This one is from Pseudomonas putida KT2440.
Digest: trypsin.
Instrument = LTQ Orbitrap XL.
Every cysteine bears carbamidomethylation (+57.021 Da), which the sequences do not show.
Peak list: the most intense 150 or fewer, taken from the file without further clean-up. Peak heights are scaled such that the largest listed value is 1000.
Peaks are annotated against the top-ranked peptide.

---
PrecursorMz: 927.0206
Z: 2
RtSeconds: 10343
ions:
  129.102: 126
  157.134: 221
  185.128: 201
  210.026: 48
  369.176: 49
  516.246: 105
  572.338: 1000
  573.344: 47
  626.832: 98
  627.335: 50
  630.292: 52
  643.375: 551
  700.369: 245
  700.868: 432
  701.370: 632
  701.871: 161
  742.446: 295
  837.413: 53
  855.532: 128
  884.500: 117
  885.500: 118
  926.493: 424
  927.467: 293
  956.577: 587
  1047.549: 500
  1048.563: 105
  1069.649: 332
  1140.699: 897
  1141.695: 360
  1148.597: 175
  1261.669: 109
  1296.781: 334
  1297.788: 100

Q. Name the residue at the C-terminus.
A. K (lysine).

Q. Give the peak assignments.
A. 129.102: y1-H2O, 157.134: a2, 185.128: b2, 572.338: y5, 573.344: y5 isotope, 643.375: y6, 742.446: y7, 855.532: y8, 956.577: y9, 1069.649: y10, 1140.699: y11, 1141.695: y11 isotope, 1296.781: y13, 1297.788: y13 isotope

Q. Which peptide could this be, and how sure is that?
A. ALEDQGVALTIVAPQSLK
Posterior probability: 99%
Alternatives: nothing close
Further peaks fit a co-eluting peptide: LDRFVEAGACGTAAVITPIGGIEYNGK, charge 3, m/z 927.14; its peaks: 837.413: y8, 1047.549: y10, 1148.597: y11, 1261.669: y12